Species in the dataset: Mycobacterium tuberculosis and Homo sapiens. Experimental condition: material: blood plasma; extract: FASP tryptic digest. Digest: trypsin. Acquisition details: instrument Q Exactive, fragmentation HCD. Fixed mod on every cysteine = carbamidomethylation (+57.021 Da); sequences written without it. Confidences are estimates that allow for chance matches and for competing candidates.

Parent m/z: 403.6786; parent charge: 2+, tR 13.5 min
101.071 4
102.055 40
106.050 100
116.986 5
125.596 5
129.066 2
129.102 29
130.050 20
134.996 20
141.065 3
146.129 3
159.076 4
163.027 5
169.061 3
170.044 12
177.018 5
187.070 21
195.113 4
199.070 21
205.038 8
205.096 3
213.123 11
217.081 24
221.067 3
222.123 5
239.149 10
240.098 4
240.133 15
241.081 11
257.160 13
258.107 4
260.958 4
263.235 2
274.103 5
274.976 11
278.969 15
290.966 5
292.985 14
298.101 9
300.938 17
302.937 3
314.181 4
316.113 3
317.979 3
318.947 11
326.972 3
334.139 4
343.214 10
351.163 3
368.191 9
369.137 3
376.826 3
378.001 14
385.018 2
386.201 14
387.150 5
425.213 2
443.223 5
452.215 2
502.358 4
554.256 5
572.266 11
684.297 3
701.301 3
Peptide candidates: {"KQEEGES": "90%"}
Modifications: none
Elemental formula: C31H51N9O16
Theoretical neutral mass: 805.3454 Da
Precursor mass error: -3.4 ppm
Explained intensity: 44%
Bonds covered: 4 of 6
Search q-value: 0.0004
Observed mass: 805.343 Da
Order not shown by the fragments: K1-Q2, E4-G5
Identified fragments:
101.071 4 imm(Q)
102.055 40 imm(E)
106.050 100 y1
116.986 5 unknown
125.596 5 unknown
129.066 2 unknown
129.102 29 unknown
130.050 20 unknown
134.996 20 unknown
141.065 3 unknown
146.129 3 unknown
159.076 4 unknown
163.027 5 unknown
169.061 3 unknown
170.044 12 unknown
177.018 5 unknown
187.070 21 unknown
195.113 4 unknown
199.070 21 unknown
205.038 8 unknown
205.096 3 unknown
213.123 11 unknown
217.081 24 y2-H2O
221.067 3 unknown
222.123 5 unknown
239.149 10 b2-H2O
240.098 4 unknown
240.133 15 b2-NH3
241.081 11 unknown
257.160 13 b2
258.107 4 unknown
260.958 4 unknown
263.235 2 unknown
274.103 5 y3-H2O
274.976 11 unknown
278.969 15 unknown
290.966 5 unknown
292.985 14 unknown
298.101 9 int(EEG-H2O)
300.938 17 unknown
302.937 3 unknown
314.181 4 unknown
316.113 3 int(EEG)
317.979 3 unknown
318.947 11 unknown
326.972 3 unknown
334.139 4 unknown
343.214 10 unknown
351.163 3 b6++
368.191 9 b3-H2O
369.137 3 int(QEE-H2O)
376.826 3 unknown
378.001 14 unknown
385.018 2 unknown
386.201 14 b3
387.150 5 int(QEE)
425.213 2 unknown
443.223 5 unknown
452.215 2 unknown
502.358 4 unknown
554.256 5 b5-H2O
572.266 11 b5
684.297 3 unknown
701.301 3 b6